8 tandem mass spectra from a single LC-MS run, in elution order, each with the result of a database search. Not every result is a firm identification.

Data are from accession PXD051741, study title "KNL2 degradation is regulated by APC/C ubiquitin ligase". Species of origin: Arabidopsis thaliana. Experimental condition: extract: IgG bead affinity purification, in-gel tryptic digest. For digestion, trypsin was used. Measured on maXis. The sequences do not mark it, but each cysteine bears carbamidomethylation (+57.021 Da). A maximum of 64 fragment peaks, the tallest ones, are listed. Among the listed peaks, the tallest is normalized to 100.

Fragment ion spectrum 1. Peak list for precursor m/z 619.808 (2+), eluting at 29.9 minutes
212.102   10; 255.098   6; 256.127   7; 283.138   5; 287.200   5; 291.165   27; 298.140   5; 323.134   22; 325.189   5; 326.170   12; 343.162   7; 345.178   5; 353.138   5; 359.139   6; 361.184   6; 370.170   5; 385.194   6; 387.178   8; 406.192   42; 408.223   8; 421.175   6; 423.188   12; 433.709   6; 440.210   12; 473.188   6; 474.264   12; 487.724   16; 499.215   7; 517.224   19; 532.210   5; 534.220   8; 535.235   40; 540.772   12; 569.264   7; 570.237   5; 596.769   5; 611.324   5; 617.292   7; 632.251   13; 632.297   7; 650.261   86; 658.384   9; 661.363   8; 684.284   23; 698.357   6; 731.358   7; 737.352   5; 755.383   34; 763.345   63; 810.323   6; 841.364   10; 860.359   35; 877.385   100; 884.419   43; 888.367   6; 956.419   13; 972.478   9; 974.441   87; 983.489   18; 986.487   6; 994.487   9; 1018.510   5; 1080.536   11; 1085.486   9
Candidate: SAPVEGSHLEGR (very strong, 99%)
Share of listed intensity explained: 16% | Bonds covered: 8 of 11 | Residues whose order the peaks leave open: S1-A2, E10-R12
Marked peaks: 256.13 b3 | 361.18 y3 | 433.71 y8-H2O++ | 474.26 y4 | 540.77 y10++ | 611.32 y5 | 698.36 y6 | 755.38 y7 | 884.42 y8 | 983.49 y9 | 1080.54 y10

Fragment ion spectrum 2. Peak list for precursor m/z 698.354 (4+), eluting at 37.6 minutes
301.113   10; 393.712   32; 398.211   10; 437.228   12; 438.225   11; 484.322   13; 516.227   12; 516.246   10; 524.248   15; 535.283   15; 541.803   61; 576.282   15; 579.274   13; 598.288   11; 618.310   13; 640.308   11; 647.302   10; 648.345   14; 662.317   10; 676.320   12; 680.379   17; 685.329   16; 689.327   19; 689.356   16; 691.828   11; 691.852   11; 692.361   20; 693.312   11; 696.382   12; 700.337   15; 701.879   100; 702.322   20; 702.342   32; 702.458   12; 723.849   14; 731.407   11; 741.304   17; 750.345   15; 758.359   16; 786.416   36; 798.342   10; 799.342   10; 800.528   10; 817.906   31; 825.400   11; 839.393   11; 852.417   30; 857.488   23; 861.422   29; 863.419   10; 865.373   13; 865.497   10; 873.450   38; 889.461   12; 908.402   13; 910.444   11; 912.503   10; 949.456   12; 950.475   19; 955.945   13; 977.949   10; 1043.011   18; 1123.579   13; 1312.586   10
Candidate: EKPQN[+0.9840]GISNSGTHLAVSPVSPLM[+15.9949]APGGK (moderate, 80%) / something unlisted (very weak, 20%)
Marked peaks: 301.11 internal QN[+0.9840]G | 393.71 y8++ | 437.23 y9++ | 535.28 y11++ | 576.28 y6 | 598.29 b5 | 676.32 b13++ | 689.36 y7 | 723.85 b14-H2O++ | 786.42 y8 | 817.91 b16++ | 852.42 b17-H2O++ | 861.42 b17++ | 873.45 y9 | 950.48 b19-H2O++ | 1043.01 b21-NH3++

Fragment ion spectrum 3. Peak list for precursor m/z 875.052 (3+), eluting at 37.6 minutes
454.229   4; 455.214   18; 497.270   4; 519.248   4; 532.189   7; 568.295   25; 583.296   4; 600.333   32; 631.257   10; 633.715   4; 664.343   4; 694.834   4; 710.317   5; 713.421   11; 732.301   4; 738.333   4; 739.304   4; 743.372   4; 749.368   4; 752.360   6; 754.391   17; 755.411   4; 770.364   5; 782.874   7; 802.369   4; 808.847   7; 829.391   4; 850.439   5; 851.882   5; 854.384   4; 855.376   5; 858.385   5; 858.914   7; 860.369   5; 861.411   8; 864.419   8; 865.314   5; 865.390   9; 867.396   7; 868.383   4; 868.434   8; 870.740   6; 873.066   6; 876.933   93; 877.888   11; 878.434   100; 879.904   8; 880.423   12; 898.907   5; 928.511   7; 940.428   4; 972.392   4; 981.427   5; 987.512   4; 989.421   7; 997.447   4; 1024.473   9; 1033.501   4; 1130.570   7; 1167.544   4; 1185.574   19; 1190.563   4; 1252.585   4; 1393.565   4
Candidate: N[+0.9840]GETEVTQEQSDSSSDTNLPQEVK (moderate, 75%) / something unlisted (very weak, 25%)
Marked peaks: 532.19 b5 | 600.33 y5 | 631.26 b6 | 713.42 y6 | 732.30 b7 | 860.37 b8 | 928.51 y8 | 1130.57 y10

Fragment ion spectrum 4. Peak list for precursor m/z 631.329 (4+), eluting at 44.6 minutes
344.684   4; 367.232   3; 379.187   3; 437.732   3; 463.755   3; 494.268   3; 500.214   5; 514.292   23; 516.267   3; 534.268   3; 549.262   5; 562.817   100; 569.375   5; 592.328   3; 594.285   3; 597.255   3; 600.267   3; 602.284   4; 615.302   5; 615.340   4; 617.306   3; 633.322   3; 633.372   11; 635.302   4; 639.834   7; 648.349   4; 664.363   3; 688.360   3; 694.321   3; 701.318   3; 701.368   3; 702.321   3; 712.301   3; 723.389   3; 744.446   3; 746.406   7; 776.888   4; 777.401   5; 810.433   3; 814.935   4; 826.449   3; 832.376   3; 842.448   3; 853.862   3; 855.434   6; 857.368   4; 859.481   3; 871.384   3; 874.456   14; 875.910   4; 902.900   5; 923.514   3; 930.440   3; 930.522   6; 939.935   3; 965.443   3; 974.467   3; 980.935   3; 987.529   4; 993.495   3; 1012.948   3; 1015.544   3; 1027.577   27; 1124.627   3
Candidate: [+42.0106]-LSGYHTPVEAIEPVIPHHELGGK (very weak, 35%) / something unlisted (moderate, 65%)
Marked peaks: 437.73 y8++ | 494.27 y9++ | 549.26 b10++ | 592.33 y11++ | 600.27 b5 | 701.32 b6 | 777.40 y7 | 874.46 y8 | 987.53 y9

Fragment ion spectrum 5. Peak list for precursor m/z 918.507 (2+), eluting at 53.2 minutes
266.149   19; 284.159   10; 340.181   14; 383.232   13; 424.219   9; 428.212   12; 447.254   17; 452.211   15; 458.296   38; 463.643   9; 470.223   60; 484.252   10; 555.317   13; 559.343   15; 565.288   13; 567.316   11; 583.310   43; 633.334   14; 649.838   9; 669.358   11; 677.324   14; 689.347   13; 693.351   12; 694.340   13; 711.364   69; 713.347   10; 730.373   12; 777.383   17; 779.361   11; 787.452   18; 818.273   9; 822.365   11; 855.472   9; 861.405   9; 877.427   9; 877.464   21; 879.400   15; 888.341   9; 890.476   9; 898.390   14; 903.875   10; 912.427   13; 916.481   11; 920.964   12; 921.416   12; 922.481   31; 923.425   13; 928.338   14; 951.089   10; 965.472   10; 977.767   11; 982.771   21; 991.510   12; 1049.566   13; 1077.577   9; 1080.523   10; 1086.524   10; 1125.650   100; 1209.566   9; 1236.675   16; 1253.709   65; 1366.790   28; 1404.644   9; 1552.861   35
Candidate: [+42.0106]-LQGEIQPQLEVTPITK (very weak, 35%) / something unlisted (moderate, 65%)
Marked peaks: 266.15 b2-H2O | 284.16 b2 | 428.21 internal QGEI | 452.21 b4-H2O | 458.30 y4 | 470.22 b4 | 559.34 y5 | 567.32 internal PQLEV | 583.31 b5 | 693.35 b6-H2O | 694.34 b6-NH3 | 711.36 b6 | 787.45 y7 | 1049.57 b9 | 1125.65 y10 | 1236.68 y11-NH3 | 1253.71 y11 | 1366.79 y12 | 1552.86 y14

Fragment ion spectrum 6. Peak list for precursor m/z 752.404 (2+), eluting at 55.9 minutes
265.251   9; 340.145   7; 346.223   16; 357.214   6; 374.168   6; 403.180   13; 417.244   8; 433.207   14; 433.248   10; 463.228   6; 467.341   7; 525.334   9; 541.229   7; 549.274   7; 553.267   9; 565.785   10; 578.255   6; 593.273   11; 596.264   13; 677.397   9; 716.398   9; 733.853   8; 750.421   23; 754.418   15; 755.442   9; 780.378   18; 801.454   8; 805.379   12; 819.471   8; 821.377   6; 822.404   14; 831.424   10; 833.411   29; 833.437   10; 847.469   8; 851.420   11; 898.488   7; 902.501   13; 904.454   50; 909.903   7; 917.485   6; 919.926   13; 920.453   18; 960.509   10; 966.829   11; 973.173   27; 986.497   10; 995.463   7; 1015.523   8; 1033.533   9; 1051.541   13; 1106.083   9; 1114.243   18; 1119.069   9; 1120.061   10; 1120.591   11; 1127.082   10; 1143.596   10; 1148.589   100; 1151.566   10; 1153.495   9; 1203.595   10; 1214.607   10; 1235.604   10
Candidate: EILPSLAAIYN[+0.9840]GNK (moderate, 65%) / EILPSLAAIYNGN[+0.9840]K (very weak, 15%) / something unlisted (very weak, 20%)
Same sequence; the site is what is uncertain.
Marked peaks for the leading candidate: 433.21 y4 | 565.79 y11-H2O++ | 596.26 y5 | 780.38 y7 | 851.42 y8 | 1033.53 y10-H2O | 1051.54 y10 | 1148.59 y11

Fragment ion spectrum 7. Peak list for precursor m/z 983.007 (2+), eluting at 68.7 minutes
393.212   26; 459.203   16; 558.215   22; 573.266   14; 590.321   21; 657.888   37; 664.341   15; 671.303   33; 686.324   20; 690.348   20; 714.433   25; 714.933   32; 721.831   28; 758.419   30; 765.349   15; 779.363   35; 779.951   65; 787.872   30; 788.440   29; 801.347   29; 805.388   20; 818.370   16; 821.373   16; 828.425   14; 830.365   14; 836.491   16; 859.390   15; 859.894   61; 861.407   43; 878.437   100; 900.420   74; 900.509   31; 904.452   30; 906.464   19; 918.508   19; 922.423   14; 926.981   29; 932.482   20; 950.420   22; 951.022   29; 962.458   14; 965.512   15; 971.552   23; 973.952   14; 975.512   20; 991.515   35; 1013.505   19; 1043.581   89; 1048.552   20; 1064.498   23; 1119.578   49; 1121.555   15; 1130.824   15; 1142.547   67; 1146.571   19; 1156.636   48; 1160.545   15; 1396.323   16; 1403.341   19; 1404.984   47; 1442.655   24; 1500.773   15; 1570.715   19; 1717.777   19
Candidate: YSTIDEVNAAILQLEER via the M+1 peak (very weak, 30%) / something unlisted (moderate, 70%)
Marked peaks: 900.51 y7 | 922.42 b8 | 971.55 y8 | 1064.50 b10 | 1156.64 y10 | 1160.55 b11-NH3

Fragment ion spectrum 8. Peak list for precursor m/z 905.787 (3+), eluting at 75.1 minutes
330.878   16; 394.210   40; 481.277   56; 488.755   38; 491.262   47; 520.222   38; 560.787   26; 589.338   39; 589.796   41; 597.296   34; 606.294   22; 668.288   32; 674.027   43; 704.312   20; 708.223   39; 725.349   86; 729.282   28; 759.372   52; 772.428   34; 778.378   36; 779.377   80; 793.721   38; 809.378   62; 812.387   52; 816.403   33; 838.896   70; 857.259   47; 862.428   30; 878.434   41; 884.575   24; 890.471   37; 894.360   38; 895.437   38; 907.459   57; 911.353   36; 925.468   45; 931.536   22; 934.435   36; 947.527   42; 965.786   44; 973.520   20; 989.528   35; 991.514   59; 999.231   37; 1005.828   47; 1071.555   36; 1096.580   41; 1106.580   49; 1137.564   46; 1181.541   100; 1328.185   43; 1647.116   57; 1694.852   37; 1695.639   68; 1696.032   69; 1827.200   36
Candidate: SAAAM[+15.9949]STFGDILPAQAAGLLSSFTNTR via the M+1 peak (weak, 60%) / something unlisted (weak, 40%)
Marked peaks: 491.26 y4 | 725.35 y6 | 812.39 y7 | 907.46 y8-H2O | 925.47 y8 | 1181.54 b12